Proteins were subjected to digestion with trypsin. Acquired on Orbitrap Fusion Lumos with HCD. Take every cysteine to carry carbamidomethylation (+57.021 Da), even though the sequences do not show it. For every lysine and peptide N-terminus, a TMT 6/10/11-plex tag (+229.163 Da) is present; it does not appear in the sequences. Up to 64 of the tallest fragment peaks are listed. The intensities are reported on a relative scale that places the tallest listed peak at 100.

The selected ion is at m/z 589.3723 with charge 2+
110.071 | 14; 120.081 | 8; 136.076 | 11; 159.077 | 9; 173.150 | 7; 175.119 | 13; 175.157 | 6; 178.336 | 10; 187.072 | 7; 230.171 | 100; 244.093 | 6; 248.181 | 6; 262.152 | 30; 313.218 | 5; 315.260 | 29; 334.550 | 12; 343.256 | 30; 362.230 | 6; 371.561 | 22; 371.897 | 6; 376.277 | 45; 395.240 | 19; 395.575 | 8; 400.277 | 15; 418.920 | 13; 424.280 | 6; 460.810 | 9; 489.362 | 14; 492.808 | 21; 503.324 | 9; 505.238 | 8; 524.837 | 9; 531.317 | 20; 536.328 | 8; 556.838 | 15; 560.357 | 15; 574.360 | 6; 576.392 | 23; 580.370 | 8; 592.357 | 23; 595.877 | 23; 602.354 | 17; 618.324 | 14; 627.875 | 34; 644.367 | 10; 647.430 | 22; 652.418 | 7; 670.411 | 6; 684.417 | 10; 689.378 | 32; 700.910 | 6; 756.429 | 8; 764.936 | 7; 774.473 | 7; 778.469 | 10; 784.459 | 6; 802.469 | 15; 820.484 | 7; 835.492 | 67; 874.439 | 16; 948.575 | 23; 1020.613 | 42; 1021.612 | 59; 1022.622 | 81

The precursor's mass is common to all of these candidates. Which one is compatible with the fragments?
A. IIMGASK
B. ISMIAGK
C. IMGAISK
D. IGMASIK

Candidate D. b and y ions matched: 4 for A, 4 for B, 8 for C and 11 for D.

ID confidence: high, 99%
Fragment assignments:
  230.171 cleaved tag
  315.260 a1
  343.256 b1
  376.277 y1
  400.277 b2
  489.362 y2
  503.324 a3
  531.317 b3
  574.360 a4
  576.392 y3
  580.370 prec-H2O^2
  602.354 b4
  647.430 y4
  774.473 a6
  778.469 y5
  784.459 b6-H2O
  802.469 b6
  835.492 y6